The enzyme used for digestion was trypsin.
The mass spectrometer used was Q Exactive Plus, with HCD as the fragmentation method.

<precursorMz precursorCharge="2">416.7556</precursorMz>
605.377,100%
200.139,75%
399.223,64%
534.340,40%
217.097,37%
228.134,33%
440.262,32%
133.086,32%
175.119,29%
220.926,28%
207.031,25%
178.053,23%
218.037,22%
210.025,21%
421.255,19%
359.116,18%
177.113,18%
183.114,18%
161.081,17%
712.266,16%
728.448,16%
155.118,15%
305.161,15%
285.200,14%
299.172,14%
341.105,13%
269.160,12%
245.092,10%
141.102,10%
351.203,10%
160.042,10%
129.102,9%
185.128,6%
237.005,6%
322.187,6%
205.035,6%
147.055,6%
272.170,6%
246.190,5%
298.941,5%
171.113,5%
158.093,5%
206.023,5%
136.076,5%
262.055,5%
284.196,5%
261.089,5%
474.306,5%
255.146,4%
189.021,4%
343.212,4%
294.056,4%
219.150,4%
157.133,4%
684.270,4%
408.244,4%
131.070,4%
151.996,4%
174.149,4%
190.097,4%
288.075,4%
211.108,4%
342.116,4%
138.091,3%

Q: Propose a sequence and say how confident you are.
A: NLALVFR
Certainty: 0.95
Alternative assignments: none found

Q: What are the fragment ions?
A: 605.377 [y(5)] | 200.139 [a(2)] | 534.340 [y(4)] | 228.134 [b(2)] | 175.119 [y(1)] | 421.255 [y(3)] | 305.161 [y(2)-NH3] | 299.172 [b(3)] | 322.187 [y(2)] | 158.093 [y(1)-NH3] | 284.196 [int ALV] | 408.244 [prec-NH3 2+] | 211.108 [b(2)-NH3]

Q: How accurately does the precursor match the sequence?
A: theoretical_mz=416.7556; error=0.0 ppm.